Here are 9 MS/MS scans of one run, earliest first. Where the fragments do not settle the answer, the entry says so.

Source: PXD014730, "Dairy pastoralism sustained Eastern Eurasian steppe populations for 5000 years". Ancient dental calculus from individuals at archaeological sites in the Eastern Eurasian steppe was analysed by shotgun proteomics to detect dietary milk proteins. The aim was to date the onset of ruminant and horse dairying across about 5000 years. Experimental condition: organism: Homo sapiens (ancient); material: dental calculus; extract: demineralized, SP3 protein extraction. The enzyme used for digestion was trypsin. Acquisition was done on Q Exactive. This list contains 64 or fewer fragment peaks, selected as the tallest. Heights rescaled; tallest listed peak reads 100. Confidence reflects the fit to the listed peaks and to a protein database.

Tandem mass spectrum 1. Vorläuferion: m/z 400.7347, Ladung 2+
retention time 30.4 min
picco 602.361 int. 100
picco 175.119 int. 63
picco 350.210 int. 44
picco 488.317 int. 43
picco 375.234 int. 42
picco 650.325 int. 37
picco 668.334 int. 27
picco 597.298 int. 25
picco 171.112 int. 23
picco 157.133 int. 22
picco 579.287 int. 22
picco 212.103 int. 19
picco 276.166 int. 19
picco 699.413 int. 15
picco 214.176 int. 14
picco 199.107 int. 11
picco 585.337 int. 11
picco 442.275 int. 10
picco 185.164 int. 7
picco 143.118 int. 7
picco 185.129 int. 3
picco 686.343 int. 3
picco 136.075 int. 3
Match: TPNLVTR [high, 99%]
Share of listed intensity explained: 68%
Annotated peaks: 602.361 = y5 | 175.119 = y1 | 350.210 = y6++ | 488.317 = y4 | 375.234 = y3 | 171.112 = a2 | 212.103 = internal-PN | 276.166 = y2 | 699.413 = y6 | 199.107 = b2 | 585.337 = y5-NH3

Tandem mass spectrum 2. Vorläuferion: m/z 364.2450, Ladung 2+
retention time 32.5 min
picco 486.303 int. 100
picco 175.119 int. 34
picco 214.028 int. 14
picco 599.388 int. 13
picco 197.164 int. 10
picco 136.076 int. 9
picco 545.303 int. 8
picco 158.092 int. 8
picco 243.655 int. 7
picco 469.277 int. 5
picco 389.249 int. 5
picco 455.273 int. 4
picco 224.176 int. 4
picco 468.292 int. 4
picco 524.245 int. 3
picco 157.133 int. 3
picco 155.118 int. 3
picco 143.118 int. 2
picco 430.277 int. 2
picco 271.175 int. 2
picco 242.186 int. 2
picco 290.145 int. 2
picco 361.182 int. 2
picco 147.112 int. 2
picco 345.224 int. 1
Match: not identified

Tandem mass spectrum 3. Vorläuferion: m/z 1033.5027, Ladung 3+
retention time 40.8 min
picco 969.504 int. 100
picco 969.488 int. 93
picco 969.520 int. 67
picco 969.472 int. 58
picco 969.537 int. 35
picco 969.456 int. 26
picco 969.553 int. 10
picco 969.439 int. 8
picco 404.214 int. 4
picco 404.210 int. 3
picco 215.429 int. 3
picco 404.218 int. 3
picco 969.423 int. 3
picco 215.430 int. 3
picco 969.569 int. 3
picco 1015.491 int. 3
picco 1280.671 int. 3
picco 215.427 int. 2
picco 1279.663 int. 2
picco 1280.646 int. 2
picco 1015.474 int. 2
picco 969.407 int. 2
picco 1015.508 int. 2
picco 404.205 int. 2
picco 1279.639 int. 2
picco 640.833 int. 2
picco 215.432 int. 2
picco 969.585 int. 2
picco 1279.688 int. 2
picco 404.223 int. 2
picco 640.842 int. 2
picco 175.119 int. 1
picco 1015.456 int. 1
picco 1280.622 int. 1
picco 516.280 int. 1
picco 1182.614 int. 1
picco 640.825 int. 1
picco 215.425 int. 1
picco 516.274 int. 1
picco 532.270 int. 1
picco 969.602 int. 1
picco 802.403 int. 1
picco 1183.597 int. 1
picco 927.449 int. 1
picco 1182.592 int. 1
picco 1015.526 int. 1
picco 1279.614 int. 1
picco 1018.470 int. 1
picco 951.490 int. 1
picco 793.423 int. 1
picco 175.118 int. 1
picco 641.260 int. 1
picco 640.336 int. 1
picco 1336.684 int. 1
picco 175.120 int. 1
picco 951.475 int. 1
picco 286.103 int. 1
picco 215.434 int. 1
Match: no reliable match

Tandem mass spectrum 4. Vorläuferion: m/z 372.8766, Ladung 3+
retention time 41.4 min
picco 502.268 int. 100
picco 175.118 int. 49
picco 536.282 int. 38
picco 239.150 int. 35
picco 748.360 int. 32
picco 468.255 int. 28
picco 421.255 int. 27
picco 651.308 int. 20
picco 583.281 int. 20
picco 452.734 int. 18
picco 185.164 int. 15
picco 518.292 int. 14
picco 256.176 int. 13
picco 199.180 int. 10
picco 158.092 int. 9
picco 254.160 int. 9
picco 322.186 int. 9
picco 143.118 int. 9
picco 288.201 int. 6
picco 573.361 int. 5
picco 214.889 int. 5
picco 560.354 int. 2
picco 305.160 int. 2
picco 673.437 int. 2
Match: IVRPDDVFR [high, 99%]
Share of listed intensity explained: 77%
Annotated peaks: 502.268 = y8++ | 175.118 = y1 | 536.282 = y4 | 748.360 = y6 | 468.255 = internal-VRPD | 421.255 = y3 | 651.308 = y5 | 452.734 = y7++ | 185.164 = a2 | 256.176 = internal-VR | 158.092 = y1-NH3 | 254.160 = internal-RP | 322.186 = y2 | 305.160 = y2-NH3

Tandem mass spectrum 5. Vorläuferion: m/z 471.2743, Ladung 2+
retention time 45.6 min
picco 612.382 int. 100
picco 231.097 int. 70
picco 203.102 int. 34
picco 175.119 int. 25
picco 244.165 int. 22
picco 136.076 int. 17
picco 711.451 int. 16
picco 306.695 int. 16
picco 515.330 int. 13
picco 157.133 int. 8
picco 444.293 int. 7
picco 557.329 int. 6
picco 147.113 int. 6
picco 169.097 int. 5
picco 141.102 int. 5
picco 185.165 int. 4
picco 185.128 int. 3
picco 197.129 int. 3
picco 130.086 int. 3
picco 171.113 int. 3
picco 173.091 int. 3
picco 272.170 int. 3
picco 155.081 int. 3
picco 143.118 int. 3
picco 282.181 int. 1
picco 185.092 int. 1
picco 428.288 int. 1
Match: TEVPALVGR [fairly high, 85%] or something else [very low, 15%]
Share of listed intensity explained: 80%
Annotated peaks: 612.382 = y6 | 231.097 = b2 | 203.102 = a2 | 175.119 = y1 | 711.451 = y7 | 306.695 = y6++ | 515.330 = y5 | 157.133 = internal-AL-CO | 444.293 = y4 | 169.097 = internal-PA | 141.102 = internal-PA-CO | 185.128 = internal-AL | 197.129 = internal-VP | 282.181 = internal-PAL

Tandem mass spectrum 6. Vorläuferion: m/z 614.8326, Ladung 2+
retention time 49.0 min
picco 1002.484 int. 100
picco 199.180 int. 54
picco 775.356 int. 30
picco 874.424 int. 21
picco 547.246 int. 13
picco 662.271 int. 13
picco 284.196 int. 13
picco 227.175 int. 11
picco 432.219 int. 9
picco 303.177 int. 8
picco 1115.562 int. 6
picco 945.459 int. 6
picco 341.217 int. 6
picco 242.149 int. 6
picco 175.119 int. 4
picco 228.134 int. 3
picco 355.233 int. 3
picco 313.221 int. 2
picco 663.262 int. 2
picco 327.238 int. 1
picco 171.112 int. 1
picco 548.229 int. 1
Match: IGAIVDDLAEGR [fairly high, 95%]
Share of listed intensity explained: 32%
Annotated peaks: 775.356 = y7 | 874.424 = y8 | 284.196 = internal-AIV | 432.219 = y4 | 1115.562 = y11 | 341.217 = internal-GAIV | 242.149 = b3 | 175.119 = y1 | 355.233 = b4 | 327.238 = a4 | 171.112 = b2

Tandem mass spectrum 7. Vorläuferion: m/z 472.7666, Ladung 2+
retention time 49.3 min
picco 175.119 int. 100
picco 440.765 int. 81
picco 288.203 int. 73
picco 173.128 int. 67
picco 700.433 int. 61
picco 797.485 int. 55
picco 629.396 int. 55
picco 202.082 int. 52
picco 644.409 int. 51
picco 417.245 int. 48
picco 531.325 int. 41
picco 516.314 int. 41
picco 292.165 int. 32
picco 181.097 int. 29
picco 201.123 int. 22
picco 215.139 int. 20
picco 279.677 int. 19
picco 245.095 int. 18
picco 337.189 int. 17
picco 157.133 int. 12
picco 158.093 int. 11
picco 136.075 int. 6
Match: M(ox)PALLDLR [high, 98%]
Share of listed intensity explained: 58%
Annotated peaks: 175.119 = y1 | 440.765 = precursor-CH4SO++ | 288.203 = y2 | 700.433 = y6 | 797.485 = y7 | 629.396 = y5 | 516.314 = y4 | 181.097 = b2-CH4SO | 245.095 = b2 | 158.093 = y1-NH3

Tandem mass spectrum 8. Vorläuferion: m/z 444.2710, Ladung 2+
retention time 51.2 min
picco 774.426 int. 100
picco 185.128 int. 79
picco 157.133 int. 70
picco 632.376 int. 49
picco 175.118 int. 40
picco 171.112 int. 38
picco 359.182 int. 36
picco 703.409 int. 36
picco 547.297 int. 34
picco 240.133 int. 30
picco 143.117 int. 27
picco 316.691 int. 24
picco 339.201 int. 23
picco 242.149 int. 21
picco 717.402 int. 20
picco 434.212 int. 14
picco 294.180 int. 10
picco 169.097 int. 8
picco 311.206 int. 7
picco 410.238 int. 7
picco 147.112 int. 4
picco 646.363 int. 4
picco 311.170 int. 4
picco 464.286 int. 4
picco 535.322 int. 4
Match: IAAPAAVFK [fairly high, 95%]
Share of listed intensity explained: 62%
Annotated peaks: 185.128 = b2 | 157.133 = a2 | 632.376 = y6 | 171.112 = internal-AV | 703.409 = y7 | 240.133 = internal-AAP | 143.117 = internal-AV-CO | 316.691 = y6++ | 339.201 = internal-PAAV | 242.149 = internal-AAV | 294.180 = y2 | 169.097 = internal-AP | 147.112 = y1 | 311.170 = internal-AAPA | 464.286 = y4 | 535.322 = y5

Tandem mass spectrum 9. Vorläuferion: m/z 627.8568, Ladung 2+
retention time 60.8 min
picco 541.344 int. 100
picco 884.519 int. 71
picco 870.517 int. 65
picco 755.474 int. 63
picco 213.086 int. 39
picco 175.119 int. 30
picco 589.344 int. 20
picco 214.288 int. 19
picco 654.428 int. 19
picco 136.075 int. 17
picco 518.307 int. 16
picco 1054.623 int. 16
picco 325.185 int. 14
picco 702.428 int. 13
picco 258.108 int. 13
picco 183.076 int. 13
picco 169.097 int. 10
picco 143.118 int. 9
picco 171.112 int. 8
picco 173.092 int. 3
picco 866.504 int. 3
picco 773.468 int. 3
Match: EAGLETIPAVVR [high, 99%]
Share of listed intensity explained: 63%
Annotated peaks: 541.344 = y5 | 884.519 = y8 | 755.474 = y7 | 175.119 = y1 | 654.428 = y6 | 1054.623 = y10 | 258.108 = b3 | 183.076 = b2-H2O | 169.097 = internal-PA | 143.118 = internal-GL-CO | 171.112 = internal-GL | 173.092 = a2 | 866.504 = y8-H2O